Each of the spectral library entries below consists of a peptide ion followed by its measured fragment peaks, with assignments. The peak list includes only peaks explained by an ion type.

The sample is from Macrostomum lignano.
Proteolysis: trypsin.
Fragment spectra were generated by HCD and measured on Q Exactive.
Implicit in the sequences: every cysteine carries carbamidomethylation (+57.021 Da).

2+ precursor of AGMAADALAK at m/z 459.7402
101.072	11	a2
104.053	100	imm(M)
129.066	18	b2
129.102	58	y1-H2O
130.086	15	y1-NH3
147.113	20	y1
218.150	25	y2
258.109	18	internal AAD
260.107	21	b3
329.146	20	internal AADA
402.271	21	y4
517.300	13	y5
588.336	37	y6
659.374	64	y7
Certainty: 0.99

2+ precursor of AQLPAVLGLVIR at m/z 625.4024
141.102	7	internal PA-CO
169.097	17	internal PA
172.108	3	a2
175.119	8	y1
183.076	25	b2-NH3
200.103	100	b2
268.165	12	internal PAV
282.181	2	internal LPA
313.187	7	b3
381.248	5	internal LPAV
438.271	2	internal PAVLG
469.313	5	y9 2+
551.354	2	internal PAVLGL
557.376	12	y5
670.461	14	y6
769.528	9	y7
840.565	10	y8
937.618	64	y9
1050.703	9	y10
Certainty: 0.99

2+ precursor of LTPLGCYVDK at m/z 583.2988
129.102	15	y1-H2O
130.086	11	y1-NH3
136.076	7	imm(Y)
147.113	19	y1
183.149	100	internal PL-CO
187.144	69	a2
211.144	28	internal PL
215.139	31	b2
218.059	7	internal GC
262.140	25	y2
268.165	9	internal PLG
361.208	8	y3
381.122	13	internal GCY
428.196	7	internal PLGC
476.234	60	y8 2+
524.272	8	y4
591.259	10	internal PLGCY
684.302	5	y5
690.328	7	internal PLGCYV
741.324	72	y6
854.407	38	y7
951.460	36	y8
Certainty: 0.99

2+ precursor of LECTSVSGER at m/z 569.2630
102.055	19	imm(E)
133.043	67	imm(C(cam))
169.097	17	internal SV-H2O
175.119	40	y1
187.108	16	internal SV
215.139	100	a2
234.090	13	internal CT-CO
243.134	49	b2
262.085	14	internal CT
361.183	15	y3
403.164	9	b3
448.215	45	y4
547.283	22	y5
634.315	64	y6
735.362	57	y7
895.393	87	y8
1024.435	15	y9
Certainty: 0.99

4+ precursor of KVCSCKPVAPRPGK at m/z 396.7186
129.102	100	y1-H2O
130.086	4	y1-NH3
133.043	12	imm(C(cam))
169.134	44	internal PV-CO
197.129	22	internal PV
211.144	4	b2-NH3
248.070	11	internal CS
254.161	5	internal PR
260.107	4	internal VC
268.166	8	internal PVA
274.505	10	y8 3+
277.674	6	y5 2+
289.133	8	internal CK
301.187	6	y3
313.192	5	y6 2+
371.175	6	b3-NH3
390.090	6	internal CSC-H2O
392.462	9	precursor-NH3 4+
408.101	8	internal CSC
411.253	20	y8 2+
475.233	5	b4
537.315	5	y5-NH3
554.342	33	y5
598.832	4	y11 2+
625.379	44	y6
635.264	5	b5
678.848	7	y12 2+
724.448	18	y7
821.501	16	y8
Certainty: 0.99